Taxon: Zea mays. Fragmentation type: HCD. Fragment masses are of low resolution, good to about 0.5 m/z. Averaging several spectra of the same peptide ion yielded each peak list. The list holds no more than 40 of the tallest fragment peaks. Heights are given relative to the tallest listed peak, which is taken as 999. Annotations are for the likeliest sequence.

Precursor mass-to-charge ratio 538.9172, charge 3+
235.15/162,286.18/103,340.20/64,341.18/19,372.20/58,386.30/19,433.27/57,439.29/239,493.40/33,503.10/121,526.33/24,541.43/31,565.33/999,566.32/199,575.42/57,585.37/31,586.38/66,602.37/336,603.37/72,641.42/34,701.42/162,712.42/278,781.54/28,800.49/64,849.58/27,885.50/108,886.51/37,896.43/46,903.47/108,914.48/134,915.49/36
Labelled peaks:
565.33 → y(4)
712.42 → y(5)
914.48 → y(7)
439.29 → b(4)
602.37 → b(5)
701.42 → b(6)
903.47 → b(8)
286.18 → y(2)-NH3
433.27 → y(3)-NH3
896.43 → y(7)-H2O
885.50 → b(8)-H2O
340.20 → a(3)
566.32 → y(4) M+1
603.37 → b(5) M+1
886.51 → b(8)-H2O M+1
915.49 → y(7) M+1
Match: VMHAYVDSFDFQR (90%)
Stretches of unproven order: V1-A4, D7-S8, D10-R13